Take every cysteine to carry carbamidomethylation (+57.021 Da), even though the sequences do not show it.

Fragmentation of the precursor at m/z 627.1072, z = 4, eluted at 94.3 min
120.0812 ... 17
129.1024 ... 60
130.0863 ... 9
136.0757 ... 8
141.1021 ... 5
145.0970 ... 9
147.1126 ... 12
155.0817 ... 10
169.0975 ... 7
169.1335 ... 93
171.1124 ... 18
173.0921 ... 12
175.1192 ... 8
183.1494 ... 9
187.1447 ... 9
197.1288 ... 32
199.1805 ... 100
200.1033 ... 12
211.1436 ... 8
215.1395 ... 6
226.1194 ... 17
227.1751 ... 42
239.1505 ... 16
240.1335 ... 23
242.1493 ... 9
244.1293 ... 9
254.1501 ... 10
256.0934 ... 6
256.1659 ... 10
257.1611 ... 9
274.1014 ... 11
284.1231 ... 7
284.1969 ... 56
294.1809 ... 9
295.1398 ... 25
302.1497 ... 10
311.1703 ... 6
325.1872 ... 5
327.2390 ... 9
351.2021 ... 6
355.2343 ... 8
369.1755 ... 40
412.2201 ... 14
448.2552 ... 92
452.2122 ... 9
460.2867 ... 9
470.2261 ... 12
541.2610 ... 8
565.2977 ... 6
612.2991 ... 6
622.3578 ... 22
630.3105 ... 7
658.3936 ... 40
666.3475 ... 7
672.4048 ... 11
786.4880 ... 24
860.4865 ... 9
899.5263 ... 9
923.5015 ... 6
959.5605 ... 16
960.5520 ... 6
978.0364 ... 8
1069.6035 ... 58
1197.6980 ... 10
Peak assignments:
imm(F) 120.08
y1-H2O 129.10
y1-NH3 130.09
internal AP-CO 141.10
internal TA-CO 145.10
y1 147.11
internal PG 155.08
internal AP 169.10
internal PV-CO 169.13
internal LG 171.11
internal TA 173.09
internal PL-CO 183.15
internal TL-CO 187.14
internal PV 197.13
a2 199.18
internal AQ 200.10
internal PL 211.14
internal TL 215.14
internal GAP 226.12
b2 227.18
internal LGA 242.15
internal DK 244.13
internal PVG 254.15
internal GDT-H2O 256.09
internal QK 257.16
internal GDT 274.10
internal PAD 284.12
b3 284.20
y2 294.18
internal PGF 302.15
internal GAPV 325.19
a4 327.24
y3 351.20
b4 355.23
internal PVGD 369.18
internal KPAD 412.22
y4 448.26
internal PVGDT 470.23
internal PADKPL 622.36
y6 658.39
y7 786.49
y19++ 978.04
y10 1069.60
y11 1197.70
Suggested sequence: ILGAPVGDTLTAAQKPADKPLPGFK
Match confidence: 99%
Calculated mass: 2504.4003 Da | Share of listed intensity explained: 83% | Backbone bonds with an ion: 12 of 24 | Protein's organism: Proteus mirabilis

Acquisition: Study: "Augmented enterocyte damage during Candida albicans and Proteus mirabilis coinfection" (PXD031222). Species in the dataset: Candida albicans and Proteus mirabilis HI4320. Recorded for this sample: strain: HI4320; medium: KBM cell culture medium; treatment: none (unconditioned medium); time: 5 h. Digestion: trypsin. Instrument used: Q Exactive HF.